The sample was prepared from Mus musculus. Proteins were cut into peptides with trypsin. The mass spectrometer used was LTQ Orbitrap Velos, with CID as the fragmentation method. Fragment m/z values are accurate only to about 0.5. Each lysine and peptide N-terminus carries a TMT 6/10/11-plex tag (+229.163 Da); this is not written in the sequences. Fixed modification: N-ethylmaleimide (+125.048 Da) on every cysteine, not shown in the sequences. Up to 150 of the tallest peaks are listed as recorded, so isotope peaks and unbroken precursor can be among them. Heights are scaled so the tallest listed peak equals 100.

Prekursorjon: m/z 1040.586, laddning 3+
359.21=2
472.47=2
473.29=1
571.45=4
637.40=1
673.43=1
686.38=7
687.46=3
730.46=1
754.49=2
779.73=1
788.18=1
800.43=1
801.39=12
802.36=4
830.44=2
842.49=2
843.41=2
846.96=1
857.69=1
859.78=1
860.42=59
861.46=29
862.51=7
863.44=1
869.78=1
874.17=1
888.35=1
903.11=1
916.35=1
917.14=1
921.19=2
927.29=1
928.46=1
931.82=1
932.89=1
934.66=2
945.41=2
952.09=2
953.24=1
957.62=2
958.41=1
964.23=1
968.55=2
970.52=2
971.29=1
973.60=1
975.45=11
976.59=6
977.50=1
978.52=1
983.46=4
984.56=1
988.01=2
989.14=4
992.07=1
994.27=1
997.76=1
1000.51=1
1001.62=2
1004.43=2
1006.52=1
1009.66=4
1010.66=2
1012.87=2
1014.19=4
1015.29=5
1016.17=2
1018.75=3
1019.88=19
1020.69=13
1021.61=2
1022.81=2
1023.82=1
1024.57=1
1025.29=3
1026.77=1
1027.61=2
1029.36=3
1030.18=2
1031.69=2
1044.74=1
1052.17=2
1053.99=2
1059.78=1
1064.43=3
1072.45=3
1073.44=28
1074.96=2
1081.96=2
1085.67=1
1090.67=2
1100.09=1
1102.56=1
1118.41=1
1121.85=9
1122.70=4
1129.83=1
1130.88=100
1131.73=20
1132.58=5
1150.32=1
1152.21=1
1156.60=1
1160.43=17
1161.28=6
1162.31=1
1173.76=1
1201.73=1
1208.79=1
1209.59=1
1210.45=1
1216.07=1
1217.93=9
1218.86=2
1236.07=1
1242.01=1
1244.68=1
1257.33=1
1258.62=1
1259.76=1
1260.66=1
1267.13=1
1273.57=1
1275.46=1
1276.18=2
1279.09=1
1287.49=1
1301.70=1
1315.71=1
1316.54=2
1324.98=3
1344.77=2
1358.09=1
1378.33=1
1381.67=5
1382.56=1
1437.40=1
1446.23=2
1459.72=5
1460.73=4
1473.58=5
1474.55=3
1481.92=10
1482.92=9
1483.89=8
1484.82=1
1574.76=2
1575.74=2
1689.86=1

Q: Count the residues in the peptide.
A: It has 22 residues.

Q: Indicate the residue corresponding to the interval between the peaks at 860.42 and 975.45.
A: Delta = 115.03; match: aspartate (D) (residue mass 115.03).

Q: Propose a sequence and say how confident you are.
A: ELVDDSITNVKKDDPMLLSSGR
Confidence: near certain
Not ruled out: none

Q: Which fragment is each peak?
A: 860.42: y8 | 975.45: y9 | 1009.66: y14^2 | 1160.43: y17^2 | 1217.93: y18^2 | 1324.98: y20^2 | 359.21: b1 | 571.45: b3 | 686.38: b4 | 801.39: b5 | 1001.62: b7 | 1130.88: b14^2 | 1473.58: b21^2 | 842.49: y8-18 | 843.41: y8-17 | 1072.45: y10-18 | 983.46: b7-18 | 1121.85: b14-18^2 | 1073.44: y10-17 or b13^2 | 687.46: b4 M+1 | 802.36: b5 M+1 | 861.46: y8 M+1 | 976.59: y9 M+1 | 984.56: b7-18 M+1

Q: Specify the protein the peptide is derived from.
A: Protein-L-isoaspartate(D-aspartate) O-methyltransferase (Pcmt1, P23506), residues 114 to 135.

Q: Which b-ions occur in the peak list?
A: b1, b3, b4, b5, b7, b14 and b21.

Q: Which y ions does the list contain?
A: y8, y9, y14, y17, y18 and y20.

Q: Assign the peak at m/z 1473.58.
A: m/z 1473.58 is b21^2: the first 21 residues (ELVDDSITNVKKDDPMLLSSG), charge 2+.